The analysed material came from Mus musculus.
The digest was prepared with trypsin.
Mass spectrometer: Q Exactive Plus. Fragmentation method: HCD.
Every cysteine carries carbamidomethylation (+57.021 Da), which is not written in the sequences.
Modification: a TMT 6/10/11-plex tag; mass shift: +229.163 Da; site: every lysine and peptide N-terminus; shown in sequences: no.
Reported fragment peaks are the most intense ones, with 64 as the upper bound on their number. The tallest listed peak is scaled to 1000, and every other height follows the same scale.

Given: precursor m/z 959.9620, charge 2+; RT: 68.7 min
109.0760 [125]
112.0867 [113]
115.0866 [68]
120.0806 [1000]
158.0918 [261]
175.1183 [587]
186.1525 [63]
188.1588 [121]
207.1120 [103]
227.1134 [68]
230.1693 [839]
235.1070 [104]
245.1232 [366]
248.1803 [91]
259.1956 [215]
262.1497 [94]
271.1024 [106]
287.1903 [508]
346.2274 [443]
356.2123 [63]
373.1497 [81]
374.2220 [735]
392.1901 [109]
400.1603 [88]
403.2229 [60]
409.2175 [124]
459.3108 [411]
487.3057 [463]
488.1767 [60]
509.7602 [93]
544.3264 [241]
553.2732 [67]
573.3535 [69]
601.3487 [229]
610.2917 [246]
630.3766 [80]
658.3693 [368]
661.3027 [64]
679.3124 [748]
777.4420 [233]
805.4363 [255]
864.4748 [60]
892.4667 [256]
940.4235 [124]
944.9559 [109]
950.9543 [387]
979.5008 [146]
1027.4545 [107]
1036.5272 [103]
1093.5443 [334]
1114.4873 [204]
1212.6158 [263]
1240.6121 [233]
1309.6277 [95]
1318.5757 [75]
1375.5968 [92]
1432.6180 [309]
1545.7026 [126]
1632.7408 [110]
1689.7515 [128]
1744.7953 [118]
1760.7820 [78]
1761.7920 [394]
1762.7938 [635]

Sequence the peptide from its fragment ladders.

The neutral mass of the precursor (m/z 959.9620, 2+) is 1917.909 Da.

The y ladder begins at 19.018 (water plus a proton) and is read from the C-terminus:
y1 175.1183: +156.1005 = R
y2 262.1497: +87.0314 = S
y3 409.2175: +147.0678 = F
y5 553.2732: +144.0557 = possibly G + S
y6 610.2917: +57.0185 = G
y7 679.3124: +69.0207 = S(-18.01)
y ion 940.4235: +261.1111 = possibly F + N
y ion 1027.4545: +87.0310 = S
y ion 1114.4873: +87.0328 = S
y ion 1318.5757: +204.0884 = possibly F + G
y ion 1375.5968: +57.0211 = G
y ion 1432.6180: +57.0212 = G
y ion 1545.7026: +113.0846 = L/I
y ion 1632.7408: +87.0382 = S
From the last y ion to the whole peptide (MH+): 286.18 = G with the terminal +229.16

b ladder as read from the N-terminus, with a proton (1.007) as the base:
b1 287.1903: +286.1830 = G with the terminal +229.16
b2 374.2220: +87.0317 = S
b3 487.3057: +113.0837 = L/I
b4 544.3264: +57.0207 = G
b5 601.3487: +57.0223 = G
b6 658.3693: +57.0206 = G
b7 805.4363: +147.0670 = F
b8 892.4667: +87.0304 = S
b9 979.5008: +87.0341 = S
b10 1036.5272: +57.0264 = G
b11 1093.5443: +57.0171 = G
b12 1240.6121: +147.0678 = F
b13 1309.6277: +69.0156 = S(-18.01)
b ion 1744.7953: +435.1676 = a stretch of undetermined residues
Final b -> MH+ less water: 156.11 = R

What the steps support is GSLGGGFSSGGFS(-h2o)G[144.0557 Da]FSR; they leave the rest open. Each L may be isoleucine.

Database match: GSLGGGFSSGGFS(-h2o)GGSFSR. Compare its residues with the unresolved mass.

- GS: calculated 144.053, observed 144.0557
The peptide's calculated mass is 1917.917 Da.

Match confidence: very likely
Peak annotations:
120.0806  F immonium
230.1693  whole tag
679.3124  y7
374.2220  b2
175.1183  y1
287.1903  b1
487.3057  b3
346.2274  a2
459.3108  a3
950.9543  precursor-H2O++
658.3693  b6
245.1232  y2-NH3
1093.5443  b11
1432.6180  y16
1212.6158  a12
158.0918  y1-NH3
892.4667  b8
805.4363  b7
610.2917  y6
544.3264  b4
777.4420  a7
1240.6121  b12
601.3487  b5
259.1956  a1
1114.4873  y12
979.5008  b9
1545.7026  y17
409.2175  y3
940.4235  y10
1744.7953  b18
112.0867  R-NH3 immonium
1632.7408  y18
392.1901  y3-NH3
1027.4545  y11
271.1024  int(S(-h2o)GGS)
235.1070  int(FS)
1036.5272  b10
207.1120  int(FS-CO)
1309.6277  b13
262.1497  y2
1375.5968  y15
630.3766  a6
1318.5757  y14
573.3535  a5
553.2732  y5
661.3027  y7-H2O
356.2123  b2-H2O
864.4748  a8